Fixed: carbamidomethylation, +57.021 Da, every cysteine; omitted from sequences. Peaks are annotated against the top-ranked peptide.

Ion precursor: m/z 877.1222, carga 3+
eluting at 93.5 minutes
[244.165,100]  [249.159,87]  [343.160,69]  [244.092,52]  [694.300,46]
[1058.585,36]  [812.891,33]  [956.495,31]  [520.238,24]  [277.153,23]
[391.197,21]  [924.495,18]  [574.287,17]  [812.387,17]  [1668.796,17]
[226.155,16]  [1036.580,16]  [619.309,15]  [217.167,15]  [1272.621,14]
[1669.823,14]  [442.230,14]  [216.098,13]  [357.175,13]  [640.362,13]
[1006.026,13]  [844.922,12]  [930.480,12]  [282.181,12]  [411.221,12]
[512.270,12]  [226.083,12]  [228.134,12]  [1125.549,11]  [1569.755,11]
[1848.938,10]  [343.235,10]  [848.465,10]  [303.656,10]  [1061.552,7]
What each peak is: 216.098 -> internal NE-CO, 226.083 -> internal NE-H2O, 226.155 -> y2-H2O, 228.134 -> internal LN, 244.092 -> internal NE, 244.165 -> y2, 249.159 -> a2, 277.153 -> b2, 282.181 -> internal PAL, 343.160 -> internal NEV, 343.235 -> y3, 357.175 -> internal LNE, 391.197 -> b3, 442.230 -> internal NEVV, 512.270 -> internal PALTE, 520.238 -> b4, 619.309 -> b5, 640.362 -> internal PALTEK, 848.465 -> y8, 924.495 -> y17-CH4SO++, 956.495 -> y17++, 1006.026 -> y18++, 1061.552 -> y10-CH4SO, 1125.549 -> y10, 1272.621 -> y11
Leading candidate: YLNEVVPALTEKFNYTSVM(ox)AVPK - 0.90
Modified residues: oxidation on M19
Chemical formula: C121H189N27O36S
Monoisotopic mass: 2628.3509 Da
Intensity explained: 69%
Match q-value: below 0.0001
Protein match: Large ribosomal subunit protein uL5 (rplE, Q8DS25)
Residues: 9-31
Protein's organism: Streptococcus mutans
Precursor neutral mass: 2628.345 Da

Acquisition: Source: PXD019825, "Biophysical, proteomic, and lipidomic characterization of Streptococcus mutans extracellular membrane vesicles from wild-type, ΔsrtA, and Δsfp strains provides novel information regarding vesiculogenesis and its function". Sample species: Streptococcus mutans serotype C. Sample conditions: material: cytoplasmic membrane; medium: Terleckyj defined medium; genotype: wild type. Protease for the digest: trypsin. Run on Q Exactive HF.